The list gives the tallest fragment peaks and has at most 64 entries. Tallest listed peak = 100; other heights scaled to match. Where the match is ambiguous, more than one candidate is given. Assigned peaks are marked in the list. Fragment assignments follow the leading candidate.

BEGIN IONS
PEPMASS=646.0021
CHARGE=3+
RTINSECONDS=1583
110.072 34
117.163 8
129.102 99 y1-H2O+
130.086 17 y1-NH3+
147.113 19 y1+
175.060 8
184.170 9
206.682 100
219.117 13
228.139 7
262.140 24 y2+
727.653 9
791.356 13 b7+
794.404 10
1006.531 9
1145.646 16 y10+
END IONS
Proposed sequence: KFDDEGVPTKETTLIDK (about even, 60%)
Precursor neutral mass: 1934.984 Da

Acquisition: Species of origin: Pyrococcus furiosus. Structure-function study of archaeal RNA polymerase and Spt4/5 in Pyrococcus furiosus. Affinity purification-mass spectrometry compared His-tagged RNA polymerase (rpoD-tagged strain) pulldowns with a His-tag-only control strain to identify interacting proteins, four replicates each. Conditions of this sample: strain: HisOnly; material: His-tag affinity eluate from cell lysate; genotype: plasmid expressing 6xHis-tag only; treatment: pulldown bait: His-tag only (control); time: 12 hours growth; medium: half-strength SME with yeast extract, peptone, pyruvate; setting: 95 °C, anaerobic. The digest was prepared with trypsin. Which instrument? Q Exactive HF.